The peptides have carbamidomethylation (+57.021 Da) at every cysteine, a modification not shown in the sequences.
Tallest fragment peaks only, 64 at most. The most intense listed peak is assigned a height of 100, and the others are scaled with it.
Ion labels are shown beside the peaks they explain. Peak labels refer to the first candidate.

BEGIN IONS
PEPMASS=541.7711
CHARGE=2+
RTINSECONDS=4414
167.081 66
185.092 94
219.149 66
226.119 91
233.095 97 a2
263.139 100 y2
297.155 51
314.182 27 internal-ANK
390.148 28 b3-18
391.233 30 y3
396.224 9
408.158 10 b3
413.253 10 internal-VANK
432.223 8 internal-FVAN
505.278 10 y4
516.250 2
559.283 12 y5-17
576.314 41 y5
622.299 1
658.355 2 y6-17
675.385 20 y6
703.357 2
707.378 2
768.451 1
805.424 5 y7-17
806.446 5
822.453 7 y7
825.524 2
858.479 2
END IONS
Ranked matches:
#1 EMFVANKPF, near certain
Mods: none; Calculated monoisotopic mass: 1081.5267 Da; Matched intensity: 51%; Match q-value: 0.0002; Protein: Antithrombin-III (antithrombin, Q9PTA8); Position in protein: 420-428; Peptide ends: one end was not made by the enzyme

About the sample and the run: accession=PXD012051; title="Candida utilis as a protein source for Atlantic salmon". The sample under study is from Salmo salar. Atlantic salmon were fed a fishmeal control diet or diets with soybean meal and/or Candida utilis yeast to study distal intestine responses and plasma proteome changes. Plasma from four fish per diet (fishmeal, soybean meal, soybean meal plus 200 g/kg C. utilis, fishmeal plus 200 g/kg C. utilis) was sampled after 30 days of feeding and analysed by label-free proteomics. Recorded for this sample: material: blood plasma. Proteolysis was carried out with trypsin. Instrument: Q Exactive.